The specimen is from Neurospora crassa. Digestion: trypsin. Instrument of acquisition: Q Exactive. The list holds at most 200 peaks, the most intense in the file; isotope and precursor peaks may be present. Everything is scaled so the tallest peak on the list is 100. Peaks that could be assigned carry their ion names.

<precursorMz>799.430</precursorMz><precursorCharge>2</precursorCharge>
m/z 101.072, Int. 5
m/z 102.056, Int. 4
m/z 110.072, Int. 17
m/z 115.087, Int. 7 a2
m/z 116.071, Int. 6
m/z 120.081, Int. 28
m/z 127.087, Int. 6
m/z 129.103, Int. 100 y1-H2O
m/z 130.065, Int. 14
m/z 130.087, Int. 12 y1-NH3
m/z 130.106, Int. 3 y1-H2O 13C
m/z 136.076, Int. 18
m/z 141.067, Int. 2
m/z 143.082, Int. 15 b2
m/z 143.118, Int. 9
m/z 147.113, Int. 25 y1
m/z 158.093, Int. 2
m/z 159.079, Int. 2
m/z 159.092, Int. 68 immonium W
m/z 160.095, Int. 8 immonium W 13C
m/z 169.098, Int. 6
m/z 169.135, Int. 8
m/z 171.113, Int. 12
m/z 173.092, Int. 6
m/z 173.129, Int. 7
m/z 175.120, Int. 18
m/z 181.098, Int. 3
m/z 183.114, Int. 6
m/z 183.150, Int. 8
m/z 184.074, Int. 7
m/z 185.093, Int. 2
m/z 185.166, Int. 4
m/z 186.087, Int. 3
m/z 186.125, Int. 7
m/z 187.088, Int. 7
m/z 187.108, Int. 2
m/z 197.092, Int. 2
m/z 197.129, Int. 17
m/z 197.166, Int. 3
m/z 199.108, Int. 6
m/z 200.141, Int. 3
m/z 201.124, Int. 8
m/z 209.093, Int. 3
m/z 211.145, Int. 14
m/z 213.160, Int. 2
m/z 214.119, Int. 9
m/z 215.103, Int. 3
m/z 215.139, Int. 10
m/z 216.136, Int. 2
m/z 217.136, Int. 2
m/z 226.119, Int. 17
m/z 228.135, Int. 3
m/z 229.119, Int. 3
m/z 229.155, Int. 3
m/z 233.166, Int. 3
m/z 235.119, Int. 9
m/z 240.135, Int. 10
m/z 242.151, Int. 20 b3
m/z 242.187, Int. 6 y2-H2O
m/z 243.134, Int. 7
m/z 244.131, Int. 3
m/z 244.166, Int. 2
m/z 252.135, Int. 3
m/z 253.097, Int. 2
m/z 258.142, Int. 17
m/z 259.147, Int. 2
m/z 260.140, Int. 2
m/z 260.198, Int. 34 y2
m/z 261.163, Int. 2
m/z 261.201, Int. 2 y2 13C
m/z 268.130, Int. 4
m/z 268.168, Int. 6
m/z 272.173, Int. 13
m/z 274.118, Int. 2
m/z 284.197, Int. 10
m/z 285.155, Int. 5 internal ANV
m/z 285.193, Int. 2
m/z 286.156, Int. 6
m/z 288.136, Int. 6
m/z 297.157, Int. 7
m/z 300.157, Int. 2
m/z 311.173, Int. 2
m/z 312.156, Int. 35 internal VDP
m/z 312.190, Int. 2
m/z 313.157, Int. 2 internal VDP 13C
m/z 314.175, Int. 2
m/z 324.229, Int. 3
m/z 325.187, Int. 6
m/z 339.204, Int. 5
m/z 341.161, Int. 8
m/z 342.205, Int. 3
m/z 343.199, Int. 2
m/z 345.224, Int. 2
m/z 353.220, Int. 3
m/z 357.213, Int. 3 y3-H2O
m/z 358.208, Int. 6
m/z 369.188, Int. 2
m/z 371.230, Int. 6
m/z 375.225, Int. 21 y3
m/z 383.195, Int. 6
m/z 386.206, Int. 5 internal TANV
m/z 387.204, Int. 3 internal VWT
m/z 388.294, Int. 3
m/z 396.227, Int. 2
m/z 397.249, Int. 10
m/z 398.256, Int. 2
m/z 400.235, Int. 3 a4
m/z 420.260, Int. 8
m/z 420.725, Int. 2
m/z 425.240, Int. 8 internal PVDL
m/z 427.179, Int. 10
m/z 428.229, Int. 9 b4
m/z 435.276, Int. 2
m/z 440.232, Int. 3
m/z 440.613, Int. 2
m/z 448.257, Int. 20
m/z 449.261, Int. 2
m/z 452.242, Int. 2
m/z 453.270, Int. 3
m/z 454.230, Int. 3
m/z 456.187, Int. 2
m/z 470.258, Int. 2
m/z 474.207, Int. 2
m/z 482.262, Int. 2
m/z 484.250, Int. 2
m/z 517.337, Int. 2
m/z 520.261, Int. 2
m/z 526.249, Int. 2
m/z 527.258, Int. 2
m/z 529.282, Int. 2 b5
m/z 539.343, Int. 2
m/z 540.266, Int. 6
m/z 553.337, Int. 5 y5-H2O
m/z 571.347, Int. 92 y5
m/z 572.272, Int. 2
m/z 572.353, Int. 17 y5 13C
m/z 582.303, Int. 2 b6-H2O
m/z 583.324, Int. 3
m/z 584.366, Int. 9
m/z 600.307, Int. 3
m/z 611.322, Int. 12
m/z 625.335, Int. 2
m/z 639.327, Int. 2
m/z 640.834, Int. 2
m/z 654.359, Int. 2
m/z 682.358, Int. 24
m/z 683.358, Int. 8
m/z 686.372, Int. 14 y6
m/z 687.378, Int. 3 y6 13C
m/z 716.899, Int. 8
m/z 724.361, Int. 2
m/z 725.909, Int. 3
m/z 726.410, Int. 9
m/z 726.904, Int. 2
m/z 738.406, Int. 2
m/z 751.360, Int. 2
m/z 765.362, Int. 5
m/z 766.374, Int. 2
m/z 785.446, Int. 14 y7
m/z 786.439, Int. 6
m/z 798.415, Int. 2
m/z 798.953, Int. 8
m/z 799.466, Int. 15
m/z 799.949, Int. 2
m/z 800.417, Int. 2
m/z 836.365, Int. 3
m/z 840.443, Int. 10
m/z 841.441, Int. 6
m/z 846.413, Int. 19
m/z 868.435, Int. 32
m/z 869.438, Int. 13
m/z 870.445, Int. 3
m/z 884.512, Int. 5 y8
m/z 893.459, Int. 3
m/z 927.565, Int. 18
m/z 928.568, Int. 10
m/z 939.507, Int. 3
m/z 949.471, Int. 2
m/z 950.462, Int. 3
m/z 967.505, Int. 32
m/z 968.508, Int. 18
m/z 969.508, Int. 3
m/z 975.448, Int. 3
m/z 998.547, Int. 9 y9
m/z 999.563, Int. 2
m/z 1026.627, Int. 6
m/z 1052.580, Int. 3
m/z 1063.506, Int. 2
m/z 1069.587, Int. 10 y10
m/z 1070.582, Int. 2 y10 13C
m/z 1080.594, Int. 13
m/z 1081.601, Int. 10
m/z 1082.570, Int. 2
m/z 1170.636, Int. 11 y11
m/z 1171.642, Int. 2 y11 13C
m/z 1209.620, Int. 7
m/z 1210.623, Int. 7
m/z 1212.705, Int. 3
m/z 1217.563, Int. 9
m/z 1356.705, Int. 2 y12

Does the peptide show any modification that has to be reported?
No, none to report.

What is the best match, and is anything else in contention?
AAVWTANVVDPVDLK
How sure: 0.99

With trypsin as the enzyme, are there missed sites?
None.